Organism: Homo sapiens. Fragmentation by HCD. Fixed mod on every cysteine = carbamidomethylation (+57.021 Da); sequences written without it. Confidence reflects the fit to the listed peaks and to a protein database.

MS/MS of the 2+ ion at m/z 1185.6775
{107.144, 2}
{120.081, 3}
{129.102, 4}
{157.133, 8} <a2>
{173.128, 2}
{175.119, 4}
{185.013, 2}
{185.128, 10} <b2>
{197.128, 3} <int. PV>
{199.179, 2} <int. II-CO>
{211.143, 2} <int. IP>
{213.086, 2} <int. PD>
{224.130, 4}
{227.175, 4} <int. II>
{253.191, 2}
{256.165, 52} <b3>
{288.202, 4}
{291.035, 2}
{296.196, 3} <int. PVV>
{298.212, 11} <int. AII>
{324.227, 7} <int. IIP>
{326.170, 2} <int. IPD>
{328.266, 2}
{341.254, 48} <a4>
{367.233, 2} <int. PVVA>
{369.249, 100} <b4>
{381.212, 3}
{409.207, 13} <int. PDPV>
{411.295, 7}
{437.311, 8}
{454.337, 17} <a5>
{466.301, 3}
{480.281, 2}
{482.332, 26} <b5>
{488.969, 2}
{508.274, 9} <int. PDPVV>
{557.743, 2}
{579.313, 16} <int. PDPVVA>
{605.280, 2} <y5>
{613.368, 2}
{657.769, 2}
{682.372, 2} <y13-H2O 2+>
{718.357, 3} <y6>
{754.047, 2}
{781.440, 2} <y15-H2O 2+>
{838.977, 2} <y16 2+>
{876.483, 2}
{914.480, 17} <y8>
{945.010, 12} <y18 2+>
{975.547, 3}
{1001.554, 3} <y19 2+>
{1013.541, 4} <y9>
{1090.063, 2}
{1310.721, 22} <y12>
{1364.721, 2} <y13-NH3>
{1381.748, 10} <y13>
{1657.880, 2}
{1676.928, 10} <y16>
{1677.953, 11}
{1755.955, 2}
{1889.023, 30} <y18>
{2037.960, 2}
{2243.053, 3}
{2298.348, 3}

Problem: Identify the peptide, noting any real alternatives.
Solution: LAAIIPDPVVAPSIVPVLKDEVD
Match confidence: confident, 99%

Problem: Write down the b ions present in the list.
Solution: b2, b3, b4 and b5.

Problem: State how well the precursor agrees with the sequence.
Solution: Against the calculated m/z of 1185.6802, the error is -2.2 ppm.

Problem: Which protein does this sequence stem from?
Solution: Cleavage stimulation factor subunit 3 (CSTF3, Q12996), residues 554 to 576.

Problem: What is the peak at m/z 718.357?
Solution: m/z 718.357 corresponds to y6, i.e. the last 6 residues (LKDEVD), charge 1+.